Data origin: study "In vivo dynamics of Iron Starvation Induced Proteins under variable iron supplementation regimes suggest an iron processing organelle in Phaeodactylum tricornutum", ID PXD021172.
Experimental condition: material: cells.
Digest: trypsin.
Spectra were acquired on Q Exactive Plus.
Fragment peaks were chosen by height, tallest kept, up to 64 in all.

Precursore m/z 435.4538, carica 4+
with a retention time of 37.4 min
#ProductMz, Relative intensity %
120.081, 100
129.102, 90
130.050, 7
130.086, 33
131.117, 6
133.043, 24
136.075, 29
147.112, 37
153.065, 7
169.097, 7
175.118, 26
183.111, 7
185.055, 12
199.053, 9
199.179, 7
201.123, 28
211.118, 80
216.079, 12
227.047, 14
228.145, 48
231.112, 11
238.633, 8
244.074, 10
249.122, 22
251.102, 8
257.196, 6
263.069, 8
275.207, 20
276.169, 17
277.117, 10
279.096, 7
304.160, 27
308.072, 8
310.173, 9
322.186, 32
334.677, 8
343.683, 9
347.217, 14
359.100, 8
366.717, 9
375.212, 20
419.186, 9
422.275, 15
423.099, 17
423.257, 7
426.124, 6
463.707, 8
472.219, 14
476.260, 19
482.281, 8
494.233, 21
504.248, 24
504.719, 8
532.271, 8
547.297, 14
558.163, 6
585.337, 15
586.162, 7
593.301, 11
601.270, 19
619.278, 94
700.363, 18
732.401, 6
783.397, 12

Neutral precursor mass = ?
Multiplying (m/z − 1.00728) by 4 gives a neutral mass of 1737.786 Da.

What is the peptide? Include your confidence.
ARFEDLC[Carbamidomethyl]M[Oxidation]DYFKK
ID confidence: 99%

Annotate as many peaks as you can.
120.08: imm(F), 129.10: y1-H2O+, 130.09: y1-NH3+, 133.04: imm(C(cam)), 136.08: imm(Y), 147.11: y1+, 211.12: b2-NH3+, 228.15: b2+, 249.12: FE-CO internal, 251.10: DY-CO internal, 257.20: y2-H2O+, 263.07: M[Oxidation]D internal, 275.21: y2+, 276.17: FK internal, 277.12: FE internal, 279.10: DY internal, 308.07: C[Carbamidomethyl]M[Oxidation] internal, 347.22: a3+, 375.21: b3+, 422.28: y3+, 423.10: C[Carbamidomethyl]M[Oxidation]D internal, 585.34: y4+, 586.16: C[Carbamidomethyl]M[Oxidation]DY internal, 601.27: b5-H2O+, 619.28: b5+, 700.36: y5+, 783.40: y6-CH4SO+

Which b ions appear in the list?
b2, b3 and b5.

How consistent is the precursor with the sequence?
+0.4 ppm, based on a calculated m/z of 435.4536.

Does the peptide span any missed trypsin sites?
2, C-terminal to R2 and K12.